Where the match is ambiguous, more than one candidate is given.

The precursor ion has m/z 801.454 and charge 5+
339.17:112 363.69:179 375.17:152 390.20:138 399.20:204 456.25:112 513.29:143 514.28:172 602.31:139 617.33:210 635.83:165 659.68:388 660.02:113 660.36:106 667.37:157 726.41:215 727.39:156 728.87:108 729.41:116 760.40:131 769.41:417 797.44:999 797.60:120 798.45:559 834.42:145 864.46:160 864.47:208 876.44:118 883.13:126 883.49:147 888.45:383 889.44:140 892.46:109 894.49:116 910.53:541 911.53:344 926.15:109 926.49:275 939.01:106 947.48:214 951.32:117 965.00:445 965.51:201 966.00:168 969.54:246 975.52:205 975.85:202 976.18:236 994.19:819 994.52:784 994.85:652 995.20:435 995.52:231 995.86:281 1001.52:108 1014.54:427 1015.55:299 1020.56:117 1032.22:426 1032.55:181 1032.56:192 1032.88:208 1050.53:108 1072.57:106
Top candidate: NGRLALTALLGFEVQRHVVGGSPLANLAEHLQQPLQR
Match confidence: highly likely, 90%
PTMs: none; Elemental formula: C177H292N56O50; Calculated monoisotopic mass: 4002.2028 Da; Intensity explained: 38%; Bond coverage: 9 of 36; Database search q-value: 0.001; Precursor neutral mass: 4002.234 Da; Residues whose order the peaks leave open: N1-T7, G11-H17, G20-L31, P34-R37
Interpreted peaks:
339.17 112 unknown
363.69 179 b7 2+
375.17 152 unknown
390.20 138 unknown
399.20 204 b8 2+ or y3-NH3
456.25 112 unknown
513.29 143 y4
514.28 172 unknown
602.31 139 unknown
617.33 210 unknown
635.83 165 unknown
659.68 388 b18 3+
660.02 113 unknown
660.36 106 unknown
667.37 157 unknown
726.41 215 b7
727.39 156 unknown
728.87 108 unknown
729.41 116 unknown
760.40 131 unknown
769.41 417 y6
797.44 999 b8
797.60 120 unknown
798.45 559 unknown
834.42 145 unknown
864.46 160 y7-H2O or y15 2+
864.47 208 unknown
876.44 118 unknown
883.13 126 unknown
883.49 147 unknown
888.45 383 unknown
889.44 140 unknown
892.46 109 b9-H2O
894.49 116 unknown
910.53 541 b9
911.53 344 b9 13C
926.15 109 unknown
926.49 275 unknown
939.01 106 b17 2+
947.48 214 unknown
951.32 117 unknown
965.00 445 y18 2+
965.51 201 unknown
966.00 168 unknown
969.54 246 unknown
975.52 205 unknown
975.85 202 unknown
976.18 236 unknown
994.19 819 y27 3+
994.52 784 unknown
994.85 652 unknown
995.20 435 unknown
995.52 231 unknown
995.86 281 unknown
1001.52 108 y8-H2O
1014.54 427 y19 2+
1015.55 299 unknown
1020.56 117 unknown
1032.22 426 y28 3+
1032.55 181 unknown
1032.56 192 unknown
1032.88 208 unknown
1050.53 108 unknown
1072.57 106 unknown

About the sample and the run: Sample from Euglena gracilis. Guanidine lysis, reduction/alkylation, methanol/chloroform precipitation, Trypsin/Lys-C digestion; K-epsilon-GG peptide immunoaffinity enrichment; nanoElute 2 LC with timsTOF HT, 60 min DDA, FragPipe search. Sample details: strain: NIES-48; material: cells; treatment: anaerobic (sealed, dark, no shaking, 2 days); medium: nitrogen-free modified Cramer-Myers medium pH 3.5; extract: K-epsilon-GG ubiquitin remnant peptide enrichment; method: timsTOF HT, 60 min gradient, DDA. Protease for the digest: trypsin. Fragment m/z values are accurate only to about 0.5.